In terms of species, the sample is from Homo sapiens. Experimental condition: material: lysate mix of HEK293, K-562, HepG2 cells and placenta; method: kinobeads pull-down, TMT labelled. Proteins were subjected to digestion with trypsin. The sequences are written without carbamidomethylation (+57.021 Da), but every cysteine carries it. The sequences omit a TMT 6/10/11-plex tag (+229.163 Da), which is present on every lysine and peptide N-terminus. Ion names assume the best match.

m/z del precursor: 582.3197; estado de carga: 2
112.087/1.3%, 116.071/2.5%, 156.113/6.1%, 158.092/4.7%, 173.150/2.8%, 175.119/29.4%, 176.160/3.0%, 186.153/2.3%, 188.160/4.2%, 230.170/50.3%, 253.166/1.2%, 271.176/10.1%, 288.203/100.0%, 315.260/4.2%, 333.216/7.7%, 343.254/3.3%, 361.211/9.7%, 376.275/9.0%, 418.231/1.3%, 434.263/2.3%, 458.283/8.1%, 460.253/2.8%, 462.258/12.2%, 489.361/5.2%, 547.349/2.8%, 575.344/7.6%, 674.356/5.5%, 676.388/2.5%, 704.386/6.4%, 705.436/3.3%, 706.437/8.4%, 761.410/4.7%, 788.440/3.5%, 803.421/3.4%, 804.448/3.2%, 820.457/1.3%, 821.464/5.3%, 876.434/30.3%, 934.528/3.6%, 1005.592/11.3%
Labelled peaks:
  175.119 y1+ +R
  288.203 y2+ +I
  460.253 y4+ +GD
  803.421 y7+ +TLE
  361.211 b1+ +M
  462.258 b2+ +T
  575.344 b3+ +L
  704.386 b4+ +E
  761.410 b5+ +G
  876.434 b6+ +D
  158.092 y1-NH3+
  271.176 y2-NH3+
  333.216 a1+
  434.263 a2+
  547.349 a3+
  676.388 a4+
  112.087 immonium R-NH3
  230.170 whole tag
Top hit: MTLEGDIR
Confidence: near certain
PTMs: only the fixed ones
Formula: C46[13C]4H87N12[15N]O16S
Intensity explained: 75%
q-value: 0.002
Taxon: Homo sapiens
Precursor neutral mass: 1162.625 Da
Specificity: one end was not made by the enzyme